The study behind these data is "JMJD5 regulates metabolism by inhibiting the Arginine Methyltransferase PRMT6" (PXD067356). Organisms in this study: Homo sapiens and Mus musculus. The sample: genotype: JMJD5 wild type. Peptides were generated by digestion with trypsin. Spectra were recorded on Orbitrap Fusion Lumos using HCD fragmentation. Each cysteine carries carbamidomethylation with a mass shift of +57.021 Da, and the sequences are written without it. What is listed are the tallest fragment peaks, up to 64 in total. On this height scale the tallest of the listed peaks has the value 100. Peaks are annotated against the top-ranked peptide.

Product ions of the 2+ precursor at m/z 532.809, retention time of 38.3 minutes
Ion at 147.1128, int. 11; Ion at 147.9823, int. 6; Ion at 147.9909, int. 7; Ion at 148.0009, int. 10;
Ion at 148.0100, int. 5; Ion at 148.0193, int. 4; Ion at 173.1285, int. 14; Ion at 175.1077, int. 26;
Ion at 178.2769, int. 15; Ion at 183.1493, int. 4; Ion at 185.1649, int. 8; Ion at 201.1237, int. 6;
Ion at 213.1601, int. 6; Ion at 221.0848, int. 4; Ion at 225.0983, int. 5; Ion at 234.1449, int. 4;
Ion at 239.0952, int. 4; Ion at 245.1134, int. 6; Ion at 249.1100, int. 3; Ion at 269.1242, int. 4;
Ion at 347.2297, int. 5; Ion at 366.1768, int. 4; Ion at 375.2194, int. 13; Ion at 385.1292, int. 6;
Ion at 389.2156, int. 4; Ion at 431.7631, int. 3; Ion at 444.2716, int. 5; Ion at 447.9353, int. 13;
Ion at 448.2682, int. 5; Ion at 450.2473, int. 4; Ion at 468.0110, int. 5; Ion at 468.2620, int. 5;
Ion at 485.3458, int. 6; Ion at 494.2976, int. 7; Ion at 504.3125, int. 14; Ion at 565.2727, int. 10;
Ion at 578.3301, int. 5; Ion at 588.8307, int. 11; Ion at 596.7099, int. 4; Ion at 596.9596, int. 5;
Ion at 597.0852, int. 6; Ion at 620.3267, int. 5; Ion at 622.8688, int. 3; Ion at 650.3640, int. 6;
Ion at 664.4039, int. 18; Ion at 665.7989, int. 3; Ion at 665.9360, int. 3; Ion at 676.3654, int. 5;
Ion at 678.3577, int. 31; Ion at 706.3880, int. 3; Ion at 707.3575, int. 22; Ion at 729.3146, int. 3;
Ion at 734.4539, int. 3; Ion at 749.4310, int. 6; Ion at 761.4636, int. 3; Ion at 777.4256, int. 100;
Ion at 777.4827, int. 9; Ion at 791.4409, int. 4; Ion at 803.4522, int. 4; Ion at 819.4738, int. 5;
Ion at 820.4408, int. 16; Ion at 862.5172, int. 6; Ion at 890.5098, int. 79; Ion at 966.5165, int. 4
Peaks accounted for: {"175.1077": "y2 +VG", "450.2473": "b4", "565.2727": "b5 +D", "678.3577": "b6 +L", "777.4256": "b7 +V", "389.2156": "b7++", "890.5098": "b8 +L", "650.3640": "a6", "749.4310": "a7", "862.5172": "a8", "366.1768": "int IHD"}
Candidate sequences:
* AQIHDLVLVG (confident, 98%)
Modified residues: none
Share of listed intensity explained: 43%
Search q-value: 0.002
Termini: one end was not made by the enzyme